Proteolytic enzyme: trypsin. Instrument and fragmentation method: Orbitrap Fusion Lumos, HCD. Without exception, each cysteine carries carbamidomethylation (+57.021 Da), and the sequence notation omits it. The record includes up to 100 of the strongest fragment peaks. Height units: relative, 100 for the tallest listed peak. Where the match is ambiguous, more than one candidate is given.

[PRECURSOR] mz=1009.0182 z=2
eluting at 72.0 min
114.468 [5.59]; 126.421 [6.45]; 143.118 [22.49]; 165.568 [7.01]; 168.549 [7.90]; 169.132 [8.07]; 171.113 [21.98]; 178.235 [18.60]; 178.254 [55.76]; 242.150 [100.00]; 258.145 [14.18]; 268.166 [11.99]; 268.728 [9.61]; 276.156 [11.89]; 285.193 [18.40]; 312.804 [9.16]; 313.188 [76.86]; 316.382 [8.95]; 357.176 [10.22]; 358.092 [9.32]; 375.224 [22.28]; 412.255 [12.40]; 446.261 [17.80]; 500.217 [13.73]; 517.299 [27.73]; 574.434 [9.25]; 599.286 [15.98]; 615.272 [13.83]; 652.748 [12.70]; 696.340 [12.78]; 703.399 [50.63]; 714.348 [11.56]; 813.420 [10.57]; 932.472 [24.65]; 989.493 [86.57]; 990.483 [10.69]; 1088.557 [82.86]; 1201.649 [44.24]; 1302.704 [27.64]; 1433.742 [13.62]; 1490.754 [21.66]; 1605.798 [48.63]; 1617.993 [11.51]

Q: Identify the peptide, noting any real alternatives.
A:
1) AVAAVDGMTIVGGGDSVAAVEK: 99%

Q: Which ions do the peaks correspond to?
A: a2 (143.118), b2 (171.113), b3 (242.150), y2-H2O (258.145), y2 (276.156), a4 (285.193), b4 (313.188), int AAVD (357.176), y3 (375.224), b5 (412.255), y4 (446.261), y5 (517.299), y7 (703.399), y10 (932.472), y11 (989.493), y12 (1088.557), y13 (1201.649), y14 (1302.704), y15 (1433.742), y16 (1490.754)

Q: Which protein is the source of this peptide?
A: Phosphoglycerate kinase (pgk, Q2RLU1), residues 337 to 358 (not unique: other genes encoding it, 1).

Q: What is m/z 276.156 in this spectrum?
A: It is y2 at m/z 276.156: the last 2 residues (EK), charge 1+.

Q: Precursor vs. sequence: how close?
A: The error is +1.0 ppm, given a calculated m/z of 1009.0172.

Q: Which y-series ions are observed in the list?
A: y2, y3, y4, y5, y7, y10, y11, y12, y13, y14, y15 and y16.